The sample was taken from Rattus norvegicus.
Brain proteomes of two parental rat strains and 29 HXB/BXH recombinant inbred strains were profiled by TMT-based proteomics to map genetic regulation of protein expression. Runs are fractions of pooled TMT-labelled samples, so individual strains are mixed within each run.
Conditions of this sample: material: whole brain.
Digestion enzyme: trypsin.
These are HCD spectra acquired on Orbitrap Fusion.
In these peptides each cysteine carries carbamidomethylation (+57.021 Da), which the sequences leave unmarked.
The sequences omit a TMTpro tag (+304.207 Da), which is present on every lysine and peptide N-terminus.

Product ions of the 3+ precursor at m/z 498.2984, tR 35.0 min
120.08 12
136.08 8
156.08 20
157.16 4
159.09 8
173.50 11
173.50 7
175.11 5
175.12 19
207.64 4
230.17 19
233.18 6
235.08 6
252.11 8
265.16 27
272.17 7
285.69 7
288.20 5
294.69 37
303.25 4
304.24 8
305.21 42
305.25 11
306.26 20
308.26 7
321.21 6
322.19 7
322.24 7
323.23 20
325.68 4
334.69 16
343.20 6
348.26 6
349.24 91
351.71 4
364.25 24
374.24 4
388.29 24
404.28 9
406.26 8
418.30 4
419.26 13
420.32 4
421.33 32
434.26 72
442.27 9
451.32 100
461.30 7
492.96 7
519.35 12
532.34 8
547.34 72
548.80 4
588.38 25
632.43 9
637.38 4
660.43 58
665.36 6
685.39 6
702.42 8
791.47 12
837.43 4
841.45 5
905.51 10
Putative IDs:
* ELLMNHK	95%
Calculated mass: 1491.8729 Da; Explained intensity: 47%; Bond coverage: 6 of 6; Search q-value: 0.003; Neutral mass: 1491.873 Da; Residues the ladder does not order: none
Identified fragments:
* 252.11 = int(NH)
* 294.69 = y2^2
* 305.21 = whole tag
* 343.20 = y3-NH3^2
* 351.71 = y3^2
* 406.26 = a1
* 434.26 = b1
* 451.32 = y1
* 519.35 = a2
* 547.34 = b2
* 588.38 = y2
* 632.43 = a3
* 660.43 = b3
* 685.39 = y3-NH3
* 702.42 = y3
* 791.47 = b4
* 905.51 = b5